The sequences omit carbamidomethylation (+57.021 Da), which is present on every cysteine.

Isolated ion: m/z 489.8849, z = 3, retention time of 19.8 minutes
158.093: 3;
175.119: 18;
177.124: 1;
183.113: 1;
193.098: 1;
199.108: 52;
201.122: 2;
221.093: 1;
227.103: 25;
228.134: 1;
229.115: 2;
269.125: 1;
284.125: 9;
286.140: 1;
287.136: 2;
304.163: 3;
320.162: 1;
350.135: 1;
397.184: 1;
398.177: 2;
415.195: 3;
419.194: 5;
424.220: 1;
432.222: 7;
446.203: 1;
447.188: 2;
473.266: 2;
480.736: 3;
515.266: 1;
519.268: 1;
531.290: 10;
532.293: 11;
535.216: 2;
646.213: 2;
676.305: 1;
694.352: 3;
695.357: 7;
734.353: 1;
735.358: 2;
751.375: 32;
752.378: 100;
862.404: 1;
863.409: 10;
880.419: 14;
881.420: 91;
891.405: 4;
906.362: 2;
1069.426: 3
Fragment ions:
201.12  a2
229.12  b2
286.14  b3
424.22  y3
535.22  y8++
676.31  y5
906.36  y7
1069.43  y8
Proposed peptides:
1) IDGIYDDHDYNK (0.90)
Precursor error: +1.0 ppm
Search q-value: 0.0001
Precursor neutral mass: 1466.633 Da
Residues whose order the peaks leave open: I1-D2, H8-D9, Y10-K12

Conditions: Sample conditions: organism: Plasmodium falciparum; strain: NF54; extract: streptavidin pull-down of biotinylated proteins; method: nanoLC-MS/MS Orbitrap Exploris 480 DDA positive mode. The proteins underwent trypsin digestion. Fragmentation method: HCD.